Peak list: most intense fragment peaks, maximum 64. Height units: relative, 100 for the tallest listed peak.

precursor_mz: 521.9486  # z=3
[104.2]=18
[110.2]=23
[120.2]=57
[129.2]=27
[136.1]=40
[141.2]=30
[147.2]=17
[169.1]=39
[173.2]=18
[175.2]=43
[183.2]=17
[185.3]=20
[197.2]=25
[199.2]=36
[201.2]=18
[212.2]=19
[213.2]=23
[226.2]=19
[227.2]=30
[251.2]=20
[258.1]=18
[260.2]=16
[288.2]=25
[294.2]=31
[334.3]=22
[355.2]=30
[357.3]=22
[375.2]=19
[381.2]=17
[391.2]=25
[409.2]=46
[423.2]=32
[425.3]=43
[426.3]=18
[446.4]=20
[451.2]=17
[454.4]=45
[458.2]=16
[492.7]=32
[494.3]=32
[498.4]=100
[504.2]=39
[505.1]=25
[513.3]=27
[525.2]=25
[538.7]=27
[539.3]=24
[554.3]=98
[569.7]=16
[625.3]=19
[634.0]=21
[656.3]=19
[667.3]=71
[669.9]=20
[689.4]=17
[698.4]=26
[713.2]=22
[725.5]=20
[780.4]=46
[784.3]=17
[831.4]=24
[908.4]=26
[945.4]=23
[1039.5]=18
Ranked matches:
- APEQVMQLIEHLR	99%
Mods: none | Elemental formula: C68H114N20O20S | Precursor mass error: +0.0 ppm | Intensity explained: 43% | Bonds covered: 12 of 12 | Residues whose order the peaks leave open: none
What each peak is:
a2	141.2
b2	169.1
y1	175.2
y3^2	213.2
y2	288.2
y5^2	334.3
y6^2	391.2
y10^3	423.2
y3	425.3
y12^3	498.4
b5	525.2
y4	554.3
y9^2	569.7
y10^2	634.0
b6	656.3
y5	667.3
y11-H2O^2	689.4
y11^2	698.4
y6	780.4
b7	784.3
y7	908.4
y8	1039.5

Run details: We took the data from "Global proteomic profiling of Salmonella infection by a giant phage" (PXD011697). Species sampled: Salmonella phage SPN3US. The sample: material: cells; medium: M9CA medium with glucose. The protease used was trypsin. Instrument for these spectra: Orbitrap Fusion Lumos. Fragment masses are of low resolution, good to about 0.5 m/z.